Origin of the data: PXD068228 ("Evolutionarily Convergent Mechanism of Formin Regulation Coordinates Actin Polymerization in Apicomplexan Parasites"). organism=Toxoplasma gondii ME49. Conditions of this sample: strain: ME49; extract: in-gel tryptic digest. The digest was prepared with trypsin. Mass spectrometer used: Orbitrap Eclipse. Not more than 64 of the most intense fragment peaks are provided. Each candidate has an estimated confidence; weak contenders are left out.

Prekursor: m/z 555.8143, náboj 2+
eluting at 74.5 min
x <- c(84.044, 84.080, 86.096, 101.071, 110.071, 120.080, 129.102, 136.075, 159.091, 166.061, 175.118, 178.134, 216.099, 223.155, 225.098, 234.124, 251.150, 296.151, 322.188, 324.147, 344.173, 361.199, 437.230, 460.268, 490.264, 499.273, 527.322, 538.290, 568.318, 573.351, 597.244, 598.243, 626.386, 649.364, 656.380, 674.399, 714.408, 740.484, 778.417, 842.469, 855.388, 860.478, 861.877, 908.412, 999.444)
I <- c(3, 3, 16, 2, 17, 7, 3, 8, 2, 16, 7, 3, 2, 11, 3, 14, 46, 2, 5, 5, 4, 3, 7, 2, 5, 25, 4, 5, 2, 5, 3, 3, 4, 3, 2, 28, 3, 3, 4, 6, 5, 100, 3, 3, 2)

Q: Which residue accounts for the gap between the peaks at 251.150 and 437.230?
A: The residue matching the gap of 186.080 is tryptophan (W), residue mass 186.079.

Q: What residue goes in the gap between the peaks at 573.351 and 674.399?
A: The gap comes to 101.048. The residue that fits is threonine (T), residue mass 101.048.

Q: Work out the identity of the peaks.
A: 175.118 y(1) +R; 361.199 y(2) +W; 460.268 y(3) +V; 573.351 y(4) +L; 674.399 y(5) +T; 860.478 y(6) +W; 499.273 y(7) 2+ +H; 251.150 b(2) +LH; 437.230 b(3) +W; 344.173 y(2)-NH3; 842.469 y(6)-H2O; 490.264 y(7)-H2O 2+; 223.155 a(2); 296.151 int. HW-CO; 324.147 int. HW; 86.096 immonium L/I; 110.071 immonium H; 159.091 immonium W

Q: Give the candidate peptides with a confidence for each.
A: LHWTLVWR 0.99

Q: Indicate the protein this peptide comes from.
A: Ribosomal protein RPL24 (TGRH88_028180, A0A7J6K9H7), residues 56 to 63.

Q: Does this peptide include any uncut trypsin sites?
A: Count: 0.

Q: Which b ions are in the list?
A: b2 and b3.